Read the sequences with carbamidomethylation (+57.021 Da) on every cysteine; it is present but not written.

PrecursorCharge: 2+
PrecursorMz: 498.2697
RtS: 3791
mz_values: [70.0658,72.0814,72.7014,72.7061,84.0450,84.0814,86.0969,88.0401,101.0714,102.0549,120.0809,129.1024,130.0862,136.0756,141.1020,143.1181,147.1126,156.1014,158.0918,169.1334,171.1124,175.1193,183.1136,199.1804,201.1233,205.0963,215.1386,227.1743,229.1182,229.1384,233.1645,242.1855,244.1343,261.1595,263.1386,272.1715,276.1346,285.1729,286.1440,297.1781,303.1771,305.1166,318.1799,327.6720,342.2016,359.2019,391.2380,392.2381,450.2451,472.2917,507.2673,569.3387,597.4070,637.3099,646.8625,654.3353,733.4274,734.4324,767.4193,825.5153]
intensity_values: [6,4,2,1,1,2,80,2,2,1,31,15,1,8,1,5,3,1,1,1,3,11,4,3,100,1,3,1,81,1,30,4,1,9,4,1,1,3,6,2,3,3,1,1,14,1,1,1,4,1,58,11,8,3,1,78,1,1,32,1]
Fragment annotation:
mz,ion
175.1193,y1+ +R
303.1771,y2+ +Q
450.2451,y3+ +F
507.2673,y4+ +G
654.3353,y5+ +F
327.6720,y5++
767.4193,y6+ +L
229.1182,b2+ +DL
342.2016,b3+ +L
158.0918,y1-NH3+
637.3099,y5-NH3+
88.0401,a1+
201.1233,a2+
199.1804,LL-CO internal
205.0963,FG internal
227.1743,LL internal
233.1645,LF-CO internal
261.1595,LF internal
276.1346,FQ internal
318.1799,LFG internal
84.0450,Q-NH3 immonium
86.0969,L/I immonium
101.0714,Q immonium
120.0809,F immonium
Match: DLLFGFQR (prob. 0.99)
Mods: none; Formula: C47H70N12O12; Theoretical neutral mass: 994.5236 Da; Mass error: +1.2 ppm; Bond coverage: 6 of 7; Protein: ABC transporter domain-containing protein (PSYICH_LOCUS1086, A0A9P0CH90); Location: 523-530; Residues the ladder does not order: D1-L2

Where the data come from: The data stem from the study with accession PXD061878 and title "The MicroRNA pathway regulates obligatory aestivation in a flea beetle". Biological source: Psylliodes chrysocephalus. Conditions of this sample: material: whole body, adult females (pool of 4). Cleavage enzyme: trypsin. Which instrument and fragmentation? Q Exactive and HCD.